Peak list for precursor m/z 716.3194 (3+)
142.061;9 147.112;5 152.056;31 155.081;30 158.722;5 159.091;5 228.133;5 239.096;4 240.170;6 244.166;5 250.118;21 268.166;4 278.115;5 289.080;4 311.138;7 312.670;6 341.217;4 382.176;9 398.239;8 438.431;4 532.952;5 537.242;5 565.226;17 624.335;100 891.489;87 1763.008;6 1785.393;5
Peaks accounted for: {"147.112": "y1 +K", "244.166": "y2 +P", "341.217": "y3 +P", "398.239": "y4 +G", "624.335": "y6 +PE", "312.670": "y6++", "891.489": "y9 +PGI", "311.138": "b2 +YF", "382.176": "b3 +A", "155.081": "int(PG)", "268.166": "int(PGI)"}
Best match: YFAYDC(+57.02)DSSFPGIPEGPPK [probable, 90%]
Mods: carbamidomethylation on C6
Calculated monoisotopic mass: 2145.9354 Da
Error: +0.5 ppm
Explained intensity: 66%
Backbone bonds with an ion: 8 of 18
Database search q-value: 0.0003
Protein: Laminin subunit beta-1 (lam-1, O44565)
Location: 169-187
Neutral mass: 2145.936 Da

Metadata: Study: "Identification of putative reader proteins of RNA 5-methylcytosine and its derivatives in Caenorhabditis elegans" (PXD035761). The analysed material came from Caenorhabditis elegans. Proteins were subjected to digestion with trypsin. Acquired on Q Exactive. Note that fragments of known charge are reported as if singly charged.